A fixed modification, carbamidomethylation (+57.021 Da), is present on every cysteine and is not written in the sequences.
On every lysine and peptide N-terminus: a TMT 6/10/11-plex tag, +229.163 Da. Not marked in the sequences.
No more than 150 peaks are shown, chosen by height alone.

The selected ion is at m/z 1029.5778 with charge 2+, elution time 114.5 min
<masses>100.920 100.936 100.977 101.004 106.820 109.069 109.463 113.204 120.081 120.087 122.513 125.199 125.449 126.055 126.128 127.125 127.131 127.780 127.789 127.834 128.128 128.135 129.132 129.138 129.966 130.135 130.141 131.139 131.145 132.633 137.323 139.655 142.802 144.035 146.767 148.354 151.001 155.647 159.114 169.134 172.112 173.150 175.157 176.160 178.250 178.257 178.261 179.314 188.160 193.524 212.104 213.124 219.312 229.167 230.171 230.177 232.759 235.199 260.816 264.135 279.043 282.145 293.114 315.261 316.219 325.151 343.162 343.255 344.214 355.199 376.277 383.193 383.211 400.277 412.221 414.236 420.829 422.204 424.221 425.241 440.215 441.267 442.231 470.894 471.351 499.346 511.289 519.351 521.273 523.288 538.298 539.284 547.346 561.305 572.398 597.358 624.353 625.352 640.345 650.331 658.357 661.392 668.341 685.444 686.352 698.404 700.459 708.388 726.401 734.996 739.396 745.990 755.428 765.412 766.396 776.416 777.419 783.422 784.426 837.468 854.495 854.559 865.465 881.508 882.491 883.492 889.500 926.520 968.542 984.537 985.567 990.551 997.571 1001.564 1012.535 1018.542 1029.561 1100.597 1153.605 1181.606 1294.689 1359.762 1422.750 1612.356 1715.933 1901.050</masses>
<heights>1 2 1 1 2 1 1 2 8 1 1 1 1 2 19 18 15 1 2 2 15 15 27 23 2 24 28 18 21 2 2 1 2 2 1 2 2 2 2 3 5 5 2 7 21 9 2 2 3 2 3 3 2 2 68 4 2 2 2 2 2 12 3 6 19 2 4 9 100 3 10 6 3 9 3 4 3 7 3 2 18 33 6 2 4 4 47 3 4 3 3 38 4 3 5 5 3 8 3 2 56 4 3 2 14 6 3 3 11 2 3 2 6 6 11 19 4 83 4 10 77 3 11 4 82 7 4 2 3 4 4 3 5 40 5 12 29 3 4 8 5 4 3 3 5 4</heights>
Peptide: LGFNDLEYIQM[Oxidation]IK
Assignment confidence: 90%
Other possibilities: none
Modified residues: oxidation on M11; Formula: C89[13C]8H154N18[15N]2O26S; Monoisotopic mass: 2057.1273 Da; Precursor error: +6.7 ppm; Explained intensity: 30%; Bonds covered: 11 of 12; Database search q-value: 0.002; Species: Desulfitobacterium hafniense; Neutral mass: 2057.141 Da
Ions assigned: 120.08 [imm F] | 126.13 [tag reporter] | 127.13 [tag reporter] | 127.13 [tag reporter] | 128.13 [tag reporter] | 128.14 [tag reporter] | 129.13 [tag reporter] | 129.14 [tag reporter] | 130.14 [tag reporter] | 130.14 [tag reporter] | 131.14 [tag reporter] | 131.15 [tag reporter] | 230.17 [tag ion] | 315.26 [a1] | 343.26 [b1] | 376.28 [y1] | 400.28 [b2] | 471.35 [y2-18] | 519.35 [a3] | 547.35 [b3] | 572.40 [y3-64] | 661.39 [b4] | 700.46 [y4-64] | 776.42 [b5] | 777.42 [b5 M+1] | 889.50 [b6] | 990.55 [a7] | 997.57 [p-64^2] | 1018.54 [b7] | 1153.61 [a8] | 1181.61 [b8] | 1294.69 [b9] | 1422.75 [b10]

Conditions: Organism(s): Desulfitobacterium hafniense DCB-2. Sample conditions: strain: DCB-2; material: cells; extract: OFF-Gel peptide fraction; fraction: 02. The protein sample was treated with trypsin for digestion. Note that the data were acquired on Orbitrap Fusion Lumos with HCD fragmentation.